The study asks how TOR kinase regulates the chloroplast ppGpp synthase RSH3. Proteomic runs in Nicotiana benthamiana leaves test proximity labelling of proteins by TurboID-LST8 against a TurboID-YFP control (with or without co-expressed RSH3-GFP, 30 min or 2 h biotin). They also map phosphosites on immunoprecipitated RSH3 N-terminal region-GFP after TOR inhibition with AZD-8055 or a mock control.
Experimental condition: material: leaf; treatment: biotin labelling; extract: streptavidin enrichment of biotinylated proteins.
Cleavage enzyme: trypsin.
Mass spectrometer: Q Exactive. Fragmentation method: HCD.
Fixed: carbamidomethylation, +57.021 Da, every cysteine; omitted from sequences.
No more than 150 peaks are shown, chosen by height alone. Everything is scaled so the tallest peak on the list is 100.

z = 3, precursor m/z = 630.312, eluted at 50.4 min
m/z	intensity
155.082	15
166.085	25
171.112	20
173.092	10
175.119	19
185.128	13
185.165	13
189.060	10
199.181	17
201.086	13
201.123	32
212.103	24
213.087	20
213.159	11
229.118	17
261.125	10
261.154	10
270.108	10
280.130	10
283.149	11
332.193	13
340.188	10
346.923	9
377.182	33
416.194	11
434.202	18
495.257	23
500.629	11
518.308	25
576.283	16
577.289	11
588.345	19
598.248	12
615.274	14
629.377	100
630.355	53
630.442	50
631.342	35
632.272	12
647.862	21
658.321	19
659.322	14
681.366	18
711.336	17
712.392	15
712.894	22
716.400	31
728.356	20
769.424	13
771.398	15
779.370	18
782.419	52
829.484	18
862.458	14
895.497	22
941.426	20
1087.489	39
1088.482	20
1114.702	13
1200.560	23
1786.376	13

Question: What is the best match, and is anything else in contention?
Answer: IGTDNNLTEEILAAGPNF
Probability: 99%
Close rivals: -

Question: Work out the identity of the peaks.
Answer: y1 166.085, b2 171.112, y2 280.130, y3 377.182, y4-H2O 416.194, y4 434.202, y6 576.283, y6 isotope 577.289, b6-NH3 598.248, b6 615.274, b7-NH3 711.336, b7 728.356, b9-NH3 941.426, b10 1087.489, b11 1200.560

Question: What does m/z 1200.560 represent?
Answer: That peak, m/z 1200.560, is b11: the first 11 residues (IGTDNNLTEEI), charge 1+.